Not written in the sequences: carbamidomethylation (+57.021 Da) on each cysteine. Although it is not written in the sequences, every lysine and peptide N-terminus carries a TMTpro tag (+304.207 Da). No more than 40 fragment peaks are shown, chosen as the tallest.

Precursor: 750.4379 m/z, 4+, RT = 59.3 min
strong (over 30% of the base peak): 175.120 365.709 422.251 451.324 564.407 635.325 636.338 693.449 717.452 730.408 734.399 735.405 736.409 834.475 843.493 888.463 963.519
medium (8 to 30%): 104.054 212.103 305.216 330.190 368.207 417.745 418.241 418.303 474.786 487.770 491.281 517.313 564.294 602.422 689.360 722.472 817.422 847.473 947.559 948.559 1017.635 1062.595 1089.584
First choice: ADPAALMASLQLLPSPTPNLEIK
Confidence in the match: very likely, 90%
Elemental formula: C123[13C]14H230N28[15N]4O39S | Calculated mass: 2997.7070 Da | Mass error: +5.2 ppm | Backbone bonds with an ion: 7 of 22 | Protein: Retinal dehydrogenase 2 (Aldh1a2, Q62148) | Residues the ladder does not order: A1-D2, P3-A5, M7-T17, P18-L20
Peaks accounted for: imm M 104.05; tag ion 305.22; y1 451.32; b2 491.28; y2 564.41; y3 693.45; b5 730.41; b6 843.49; y6 1017.64

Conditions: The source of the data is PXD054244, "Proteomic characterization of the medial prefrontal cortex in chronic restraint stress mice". The sample derives from Mus musculus. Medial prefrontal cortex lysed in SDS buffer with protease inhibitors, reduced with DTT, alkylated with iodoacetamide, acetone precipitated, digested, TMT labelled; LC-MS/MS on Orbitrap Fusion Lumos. Experimental condition: material: medial prefrontal cortex. Digestion was done with trypsin. For these measurements the instrument was Orbitrap Fusion Lumos.